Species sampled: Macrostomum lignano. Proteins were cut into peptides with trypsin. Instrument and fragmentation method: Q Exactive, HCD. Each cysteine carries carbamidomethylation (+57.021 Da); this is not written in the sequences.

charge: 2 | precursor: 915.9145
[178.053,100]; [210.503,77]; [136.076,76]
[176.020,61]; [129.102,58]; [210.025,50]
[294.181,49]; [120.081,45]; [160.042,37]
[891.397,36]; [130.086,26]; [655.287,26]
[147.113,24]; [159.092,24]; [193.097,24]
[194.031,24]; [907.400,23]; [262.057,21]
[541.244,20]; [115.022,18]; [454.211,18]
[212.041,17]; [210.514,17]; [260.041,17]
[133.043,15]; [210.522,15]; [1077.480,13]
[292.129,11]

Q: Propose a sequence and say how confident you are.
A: RYEQGQEWVNSCFK 99%

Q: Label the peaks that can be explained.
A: 120.081 (Imm-F), 129.102 (y1-H2O), 130.086 (y1-NH3), 133.043 (Imm-C(cam)), 136.076 (Imm-Y), 147.113 (y1), 159.092 (Imm-W), 294.181 (y2), 454.211 (y3), 541.244 (y4), 655.287 (y5), 891.397 (b7), 907.400 (parent-NH3++), 1077.480 (b8)

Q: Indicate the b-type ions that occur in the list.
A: b7 and b8.

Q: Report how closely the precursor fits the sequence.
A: Calculation gives m/z 915.9150, hence an error of -0.6 ppm.

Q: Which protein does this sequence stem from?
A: SUEL-type lectin domain-containing protein (A0A1I8JL43), residues 3592 to 3605; the same sequence is also encoded elsewhere (other genes: 4).

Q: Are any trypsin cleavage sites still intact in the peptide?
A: After R1; 1 in total.